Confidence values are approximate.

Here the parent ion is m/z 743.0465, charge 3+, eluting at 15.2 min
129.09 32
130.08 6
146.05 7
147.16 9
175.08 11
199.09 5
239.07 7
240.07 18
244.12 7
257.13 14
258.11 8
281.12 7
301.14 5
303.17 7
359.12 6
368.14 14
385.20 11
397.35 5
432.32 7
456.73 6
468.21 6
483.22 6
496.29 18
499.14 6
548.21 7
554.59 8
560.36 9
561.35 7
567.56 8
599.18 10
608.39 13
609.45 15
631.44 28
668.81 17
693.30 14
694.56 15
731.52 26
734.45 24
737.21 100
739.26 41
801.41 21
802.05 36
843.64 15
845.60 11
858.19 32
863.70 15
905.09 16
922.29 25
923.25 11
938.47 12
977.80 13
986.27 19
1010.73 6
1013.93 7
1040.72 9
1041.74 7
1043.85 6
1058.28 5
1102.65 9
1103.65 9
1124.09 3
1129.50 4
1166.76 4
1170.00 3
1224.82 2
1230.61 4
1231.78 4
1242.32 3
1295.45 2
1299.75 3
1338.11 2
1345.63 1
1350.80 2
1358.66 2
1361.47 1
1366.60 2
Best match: QQQQIENQQQMLVAKEQR [near certain, 99%]
Chemical formula: C91H155N31O32S; Calculated mass: 2226.1175 Da; Mass error: +0.1 ppm; Bond coverage: 13 of 17; Source protein: Apoptosis-stimulating of p53 protein 1 (Ppp1r13b, Q62415); Protein's organism: Mus musculus; Observed mass: 2226.118 Da; Order not fixed by the main ion series: E6-N7, Q10-M11, L12-V13
Peak labels: 858.19 [y14++], 129.09 [b2++], 631.44 [y5], 922.29 [y15++], 801.41 [y13++], 986.27 [y16++], 240.07 [b2-NH3], 496.29 [b4-NH3], 843.64 [y7], 693.30 [b11++], 368.14 [b3-NH3], 257.13 [b2], 608.39 [b5-H2O], 175.08 [y1], 385.20 [b3], 1102.65 [y9], 560.36 [y4], 303.17 [y2], 432.32 [y3], 1230.61 [y10], 1358.66 [y11]

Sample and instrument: The biological source of the sample is Mus musculus. The sample: strain: TX1072 female embryonic stem cell line or derived clone; material: embryonic stem cell nuclear extract; extract: anti-FLAG immunoprecipitation, on-bead digest. Peptides were generated by digestion with trypsin. These are HCD spectra acquired on Orbitrap Fusion. Low-resolution MS/MS; allow 0.5 m/z on fragment masses.